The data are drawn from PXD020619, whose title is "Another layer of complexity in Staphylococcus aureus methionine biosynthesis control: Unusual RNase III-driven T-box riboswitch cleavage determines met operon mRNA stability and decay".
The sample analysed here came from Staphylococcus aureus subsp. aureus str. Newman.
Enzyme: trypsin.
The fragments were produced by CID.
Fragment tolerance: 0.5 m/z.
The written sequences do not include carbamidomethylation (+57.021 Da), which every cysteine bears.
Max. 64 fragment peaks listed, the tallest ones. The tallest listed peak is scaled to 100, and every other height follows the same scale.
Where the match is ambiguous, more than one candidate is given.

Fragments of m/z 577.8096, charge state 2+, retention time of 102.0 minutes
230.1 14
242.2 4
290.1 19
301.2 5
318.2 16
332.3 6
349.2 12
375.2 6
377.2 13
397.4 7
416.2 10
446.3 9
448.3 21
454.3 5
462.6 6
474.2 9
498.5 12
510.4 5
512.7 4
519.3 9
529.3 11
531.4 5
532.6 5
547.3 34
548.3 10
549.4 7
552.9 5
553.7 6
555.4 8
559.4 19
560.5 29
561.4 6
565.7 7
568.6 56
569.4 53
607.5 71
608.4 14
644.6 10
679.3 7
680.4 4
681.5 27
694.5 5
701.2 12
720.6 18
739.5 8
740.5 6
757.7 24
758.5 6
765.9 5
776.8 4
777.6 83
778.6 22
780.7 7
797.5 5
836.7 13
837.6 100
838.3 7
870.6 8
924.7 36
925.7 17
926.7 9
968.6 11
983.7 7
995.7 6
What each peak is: 290.1 -> a(2), 318.2 -> b(2), 375.2 -> b(3), 446.3 -> a(4), 454.3 -> y(4), 474.2 -> b(4), 681.5 -> y(6), 780.7 -> y(7), 797.5 -> b(7)-17, 837.6 -> y(8), 968.6 -> y(9)
Proposed sequence: WMGVLNLEGK(+8)
Confidence in the match: 99%
Modifications: a heavy SILAC label on K10; Formula: C46[13C]6H83N11[15N]2O14S; Calculated mass: 1153.6045 Da; Precursor error: +0.1 ppm; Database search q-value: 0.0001; Species: Staphylococcus aureus; Measured neutral mass: 1153.605 Da; Residues whose order the peaks leave open: L5-N6, L7-K10